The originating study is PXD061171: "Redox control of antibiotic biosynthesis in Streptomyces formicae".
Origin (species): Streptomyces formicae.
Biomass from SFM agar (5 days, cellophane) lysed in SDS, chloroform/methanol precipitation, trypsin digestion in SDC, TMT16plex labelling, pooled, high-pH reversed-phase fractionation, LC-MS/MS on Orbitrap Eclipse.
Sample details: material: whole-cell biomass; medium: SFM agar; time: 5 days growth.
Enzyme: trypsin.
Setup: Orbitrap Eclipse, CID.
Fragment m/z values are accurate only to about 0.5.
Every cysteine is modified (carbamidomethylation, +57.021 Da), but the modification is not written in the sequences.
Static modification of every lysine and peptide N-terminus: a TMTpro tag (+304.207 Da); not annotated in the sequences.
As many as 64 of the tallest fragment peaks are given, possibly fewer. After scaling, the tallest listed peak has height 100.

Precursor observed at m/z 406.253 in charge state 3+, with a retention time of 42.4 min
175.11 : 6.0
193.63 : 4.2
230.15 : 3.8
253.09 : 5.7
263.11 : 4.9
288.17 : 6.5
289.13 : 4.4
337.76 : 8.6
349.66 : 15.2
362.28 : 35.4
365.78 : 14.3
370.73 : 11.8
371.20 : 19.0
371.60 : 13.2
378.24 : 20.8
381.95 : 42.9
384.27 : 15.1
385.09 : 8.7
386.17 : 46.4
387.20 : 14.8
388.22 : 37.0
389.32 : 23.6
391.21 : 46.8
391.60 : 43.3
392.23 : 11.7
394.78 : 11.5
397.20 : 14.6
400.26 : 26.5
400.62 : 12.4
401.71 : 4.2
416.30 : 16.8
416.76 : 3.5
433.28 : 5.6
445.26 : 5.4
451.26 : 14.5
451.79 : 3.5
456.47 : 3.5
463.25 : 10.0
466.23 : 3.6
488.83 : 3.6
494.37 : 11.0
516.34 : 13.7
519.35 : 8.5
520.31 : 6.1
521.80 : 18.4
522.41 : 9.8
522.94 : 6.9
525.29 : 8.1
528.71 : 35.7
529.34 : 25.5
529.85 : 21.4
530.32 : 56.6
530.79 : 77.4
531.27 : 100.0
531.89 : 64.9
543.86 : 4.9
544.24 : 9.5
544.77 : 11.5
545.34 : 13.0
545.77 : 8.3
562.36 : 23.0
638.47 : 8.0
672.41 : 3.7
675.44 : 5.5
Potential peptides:
1. TGVLRPGGR (firm)
Modifications: only the fixed ones | Formula: C46[13C]7H94N16[15N]2O14 | Share of listed intensity explained: 14% | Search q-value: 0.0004 | Source protein: 3-oxoacyl-[acyl-carrier protein] reductase (KY5_4611c, A0A291QD63) | Protein positions: 319-327 | Taxon: Streptomyces formicae | Observed mass: 1215.737 Da | Stretches of unproven order: T1-G2, P6-G8
Assignments:
175.11 : 6.0 [y1]
193.63 : 4.2 [y4++]
230.15 : 3.8 [unknown]
253.09 : 5.7 [unknown]
263.11 : 4.9 [unknown]
288.17 : 6.5 [unknown]
289.13 : 4.4 [unknown]
337.76 : 8.6 [unknown]
349.66 : 15.2 [unknown]
362.28 : 35.4 [unknown]
365.78 : 14.3 [unknown]
370.73 : 11.8 [unknown]
371.20 : 19.0 [unknown]
371.60 : 13.2 [unknown]
378.24 : 20.8 [unknown]
381.95 : 42.9 [unknown]
384.27 : 15.1 [unknown]
385.09 : 8.7 [unknown]
386.17 : 46.4 [y4]
387.20 : 14.8 [y4 isotope]
388.22 : 37.0 [unknown]
389.32 : 23.6 [unknown]
391.21 : 46.8 [unknown]
391.60 : 43.3 [unknown]
392.23 : 11.7 [unknown]
394.78 : 11.5 [unknown]
397.20 : 14.6 [unknown]
400.26 : 26.5 [unknown]
400.62 : 12.4 [unknown]
401.71 : 4.2 [unknown]
416.30 : 16.8 [b5++]
416.76 : 3.5 [unknown]
433.28 : 5.6 [unknown]
445.26 : 5.4 [b2-H2O]
451.26 : 14.5 [unknown]
451.79 : 3.5 [unknown]
456.47 : 3.5 [unknown]
463.25 : 10.0 [b2]
466.23 : 3.6 [unknown]
488.83 : 3.6 [unknown]
494.37 : 11.0 [unknown]
516.34 : 13.7 [unknown]
519.35 : 8.5 [unknown]
520.31 : 6.1 [unknown]
521.80 : 18.4 [b8++]
522.41 : 9.8 [unknown]
522.94 : 6.9 [unknown]
525.29 : 8.1 [unknown]
528.71 : 35.7 [unknown]
529.34 : 25.5 [unknown]
529.85 : 21.4 [unknown]
530.32 : 56.6 [unknown]
530.79 : 77.4 [unknown]
531.27 : 100.0 [unknown]
531.89 : 64.9 [unknown]
543.86 : 4.9 [unknown]
544.24 : 9.5 [b3-H2O]
544.77 : 11.5 [unknown]
545.34 : 13.0 [unknown]
545.77 : 8.3 [unknown]
562.36 : 23.0 [b3]
638.47 : 8.0 [unknown]
672.41 : 3.7 [unknown]
675.44 : 5.5 [b4]